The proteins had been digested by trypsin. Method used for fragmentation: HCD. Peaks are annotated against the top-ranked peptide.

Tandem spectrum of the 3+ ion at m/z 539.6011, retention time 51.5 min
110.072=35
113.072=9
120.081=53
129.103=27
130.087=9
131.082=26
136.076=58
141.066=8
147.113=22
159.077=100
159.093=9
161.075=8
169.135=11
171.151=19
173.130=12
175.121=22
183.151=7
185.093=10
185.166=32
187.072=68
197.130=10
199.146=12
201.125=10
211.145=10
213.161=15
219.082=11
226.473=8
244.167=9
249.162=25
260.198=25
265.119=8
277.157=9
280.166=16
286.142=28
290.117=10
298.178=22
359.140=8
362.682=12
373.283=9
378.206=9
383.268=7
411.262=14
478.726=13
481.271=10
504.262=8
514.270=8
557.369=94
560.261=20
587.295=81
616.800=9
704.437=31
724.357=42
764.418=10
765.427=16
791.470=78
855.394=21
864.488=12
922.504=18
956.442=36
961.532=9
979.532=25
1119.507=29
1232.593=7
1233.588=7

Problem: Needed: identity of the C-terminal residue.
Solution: Arginine, R.

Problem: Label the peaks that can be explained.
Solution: 159.08 = a2, 587.30 = y4, 187.07 = b2, 136.08 = Imm-Y, 724.36 = y5, 956.44 = y7, 110.07 = Imm-H, 185.17 = internal VL-CO, 1119.51 = y8, 286.14 = b3, 249.16 = internal LY-CO, 175.12 = y1, 855.39 = y6, 560.26 = y8^2, 171.15 = internal VV-CO, 213.16 = internal VL, 478.73 = y7^2, 199.15 = internal VV, 362.68 = y5^2, 378.21 = internal LYT, 277.16 = internal LY, 159.09 = Imm-W, 616.80 = y9^2, 265.12 = internal YT, 1233.59 = y9 13C, 383.27 = internal AVVL, 1232.59 = y9

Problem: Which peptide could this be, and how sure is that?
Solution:
1. DAVVLYTMHPWER [almost certain]